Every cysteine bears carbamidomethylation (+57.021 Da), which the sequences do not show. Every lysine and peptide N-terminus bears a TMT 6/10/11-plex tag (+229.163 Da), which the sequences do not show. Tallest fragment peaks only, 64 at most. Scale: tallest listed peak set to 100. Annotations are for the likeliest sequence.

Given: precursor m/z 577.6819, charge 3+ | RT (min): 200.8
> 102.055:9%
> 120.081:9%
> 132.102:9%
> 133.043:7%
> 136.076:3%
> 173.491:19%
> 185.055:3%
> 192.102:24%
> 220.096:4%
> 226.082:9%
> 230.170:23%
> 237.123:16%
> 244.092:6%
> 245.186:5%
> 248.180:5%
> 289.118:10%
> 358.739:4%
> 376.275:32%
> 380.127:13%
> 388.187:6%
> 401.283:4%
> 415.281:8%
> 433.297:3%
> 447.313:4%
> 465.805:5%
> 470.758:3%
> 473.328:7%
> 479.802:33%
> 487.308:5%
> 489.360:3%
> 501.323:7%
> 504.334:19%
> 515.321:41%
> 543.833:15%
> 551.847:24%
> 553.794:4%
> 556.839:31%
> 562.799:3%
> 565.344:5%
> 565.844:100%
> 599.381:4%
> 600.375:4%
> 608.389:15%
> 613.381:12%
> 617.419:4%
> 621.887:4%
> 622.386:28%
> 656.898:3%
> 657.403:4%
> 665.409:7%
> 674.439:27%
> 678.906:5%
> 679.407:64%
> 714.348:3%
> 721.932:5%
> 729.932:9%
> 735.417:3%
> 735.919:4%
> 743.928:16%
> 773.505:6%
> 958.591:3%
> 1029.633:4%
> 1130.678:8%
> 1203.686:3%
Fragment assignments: 102.06 [E immonium] | 132.10 [y1] | 226.08 [int NE-18] | 230.17 [tag ion] | 244.09 [int NE] | 245.19 [y2] | 358.74 [b2(2+)] | 415.28 [b3(2+)] | 479.80 [b4(2+)] | 515.32 [b5(2+)] | 556.84 [b6-18(2+)] | 565.84 [b6(2+)] | 613.38 [b7-18(2+)] | 622.39 [b7(2+)] | 679.41 [b8(2+)] | 735.42 [b9-17(2+)] | 735.92 [b9-17(2+) isotope] | 743.93 [b9(2+)] | 958.59 [b4] | 1029.63 [b5] | 1130.68 [b6]
Suggested sequence: EKLEATINELI (high)
Formula: C72[13C]8H137N15[15N]2O24; Intensity explained: 53%; Backbone bonds with an ion: 9 of 10

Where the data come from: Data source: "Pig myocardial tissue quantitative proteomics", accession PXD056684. Origin (species): Sus scrofa domesticus. Myocardial proteins were digested with trypsin on 30K filters and labelled with TMT10plex. Peptides were separated on a 50 cm C18 nano-column with a 300 min gradient and analysed on an Orbitrap Fusion by DDA with HCD fragmentation. Experimental condition: strain: Large White; material: myocardial tissue. Cleaved with trypsin. Note that the data were acquired on Orbitrap Fusion with HCD fragmentation.